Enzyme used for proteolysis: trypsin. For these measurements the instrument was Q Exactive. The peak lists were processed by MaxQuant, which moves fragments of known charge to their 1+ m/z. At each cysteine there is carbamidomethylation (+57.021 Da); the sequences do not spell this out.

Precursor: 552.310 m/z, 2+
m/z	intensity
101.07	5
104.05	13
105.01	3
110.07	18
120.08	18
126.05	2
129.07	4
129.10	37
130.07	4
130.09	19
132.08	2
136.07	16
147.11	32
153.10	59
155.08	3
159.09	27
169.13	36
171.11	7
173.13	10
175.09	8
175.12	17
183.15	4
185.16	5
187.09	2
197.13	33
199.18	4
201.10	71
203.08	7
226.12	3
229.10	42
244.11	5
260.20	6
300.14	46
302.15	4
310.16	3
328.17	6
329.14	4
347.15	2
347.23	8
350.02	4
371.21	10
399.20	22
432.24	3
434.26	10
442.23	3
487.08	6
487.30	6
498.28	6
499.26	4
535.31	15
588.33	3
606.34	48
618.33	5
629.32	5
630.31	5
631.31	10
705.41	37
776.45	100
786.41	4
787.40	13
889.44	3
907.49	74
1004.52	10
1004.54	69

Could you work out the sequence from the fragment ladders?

The precursor appears at m/z 552.310 with charge 2+; its neutral mass is 1102.605 Da.

The y series goes from the C-terminus, and its starting value is water plus a proton (19.018):
y1 147.11: +128.09 = K
y2 260.20: +113.09 = L/I
y3 347.23: +87.03 = S
y4 434.26: +87.03 = S
y5 535.31: +101.05 = T
y6 606.34: +71.03 = A
y7 705.41: +99.07 = V
y8 776.45: +71.04 = A
y9 907.49: +131.04 = M
y10 1004.54: +97.05 = P
From the last y ion up to MH+: 99.07 = V

b series, read from the N-terminus, beginning at a proton (1.007):
b2 197.13: +196.12 = tentatively P + V, order unknown
b3 328.17: +131.04 = M
b4 399.20: +71.03 = A
b5 498.28: +99.08 = V

The assignment is VPMAVATSSIK, and calculation gives its mass as 1102.606 Da. The masses do not tell L from I, so that choice is not read from the ladders.

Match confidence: 0.99
Peak assignments: {"imm. M": 104.05, "y1-H2O": 129.10, "y1-NH3": 130.09, "y1": 147.11, "a2": 169.13, "int AV": 171.11, "int MA-CO": 175.09, "b2": 197.13, "int PM-CO": 201.10, "int MA": 203.08, "int PM": 229.10, "y2": 260.20, "int PMA": 300.14, "int MAV": 302.15, "b3-H2O": 310.16, "b3": 328.17, "int ATSS": 347.15, "y3": 347.23, "a4": 371.21, "b4": 399.20, "y4": 434.26, "b5": 498.28, "y5": 535.31, "y6-H2O": 588.33, "y6": 606.34, "y7": 705.41, "y8": 776.45, "y9": 907.49, "y10": 1004.54}